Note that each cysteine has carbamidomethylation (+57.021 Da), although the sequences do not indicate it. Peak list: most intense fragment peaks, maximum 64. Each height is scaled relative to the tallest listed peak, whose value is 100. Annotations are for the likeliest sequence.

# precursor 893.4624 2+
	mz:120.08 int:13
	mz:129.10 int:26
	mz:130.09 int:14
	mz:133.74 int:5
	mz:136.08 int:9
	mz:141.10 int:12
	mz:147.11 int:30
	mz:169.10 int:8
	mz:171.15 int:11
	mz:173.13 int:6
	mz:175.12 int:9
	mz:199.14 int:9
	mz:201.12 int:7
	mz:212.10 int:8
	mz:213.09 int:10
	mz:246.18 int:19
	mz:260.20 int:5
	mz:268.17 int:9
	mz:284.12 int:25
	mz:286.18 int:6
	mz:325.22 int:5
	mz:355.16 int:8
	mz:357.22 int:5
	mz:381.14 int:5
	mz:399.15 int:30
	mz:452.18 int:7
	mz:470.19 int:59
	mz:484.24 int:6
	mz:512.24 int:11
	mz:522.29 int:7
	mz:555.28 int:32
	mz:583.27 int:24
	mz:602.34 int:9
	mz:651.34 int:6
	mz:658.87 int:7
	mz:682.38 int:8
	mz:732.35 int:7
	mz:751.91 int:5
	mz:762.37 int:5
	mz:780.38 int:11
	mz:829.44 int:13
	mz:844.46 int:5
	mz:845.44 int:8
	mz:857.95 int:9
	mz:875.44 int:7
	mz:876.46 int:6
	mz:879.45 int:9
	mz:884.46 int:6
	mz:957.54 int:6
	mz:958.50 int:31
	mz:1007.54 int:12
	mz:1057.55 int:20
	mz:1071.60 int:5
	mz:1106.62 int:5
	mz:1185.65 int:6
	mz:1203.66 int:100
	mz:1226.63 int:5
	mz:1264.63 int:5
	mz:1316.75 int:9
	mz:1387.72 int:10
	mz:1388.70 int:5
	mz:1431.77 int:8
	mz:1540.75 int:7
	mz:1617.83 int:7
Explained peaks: imm(F) at 120.08, y1-H2O at 129.10, y1-NH3 at 130.09, a2 at 141.10, y1 at 147.11, b2 at 169.10, PD internal at 213.09, y2 at 246.18, b3 at 284.12, PVK internal at 325.22, b4 at 355.16, y3-H2O at 357.22, PDAD internal at 399.15, b5-H2O at 452.18, b5 at 470.19, PDADI internal at 512.24, y4 at 522.29, a6 at 555.28, b6 at 583.27, y10 2+ at 602.34, y5 at 651.34, y11 2+ at 658.87, PVKVEE internal at 682.38, y13 2+ at 751.91, y6-H2O at 762.37, y6 at 780.38, y15 2+ at 857.95, y7 at 879.45, parent-H2O 2+ at 884.46, y8 at 1007.54, y9 at 1106.62, y10-H2O at 1185.65, y10 at 1203.66, b12 at 1264.63, y11 at 1316.75, y12 at 1431.77, b14 at 1540.75, y14 at 1617.83
Possible sequences:
- APDADIPVKVEEFEVK - probable
Modified residues: none; Monoisotopic mass: 1784.9196 Da; Precursor error: -5.3 ppm; Explained intensity: 72%; Bond coverage: 14 of 15; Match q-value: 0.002; Observed mass: 1784.910 Da; Cleavage: one end was not made by the enzyme

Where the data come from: Recorded for this sample: organism: Metallosphaera javensis and Candidatus Micrarchaeota ARM-1; material: whole cells; treatment: co-culture with symbiont ARM-1. The enzyme used for digestion was trypsin. Acquired on Orbitrap Exploris 480 with HCD.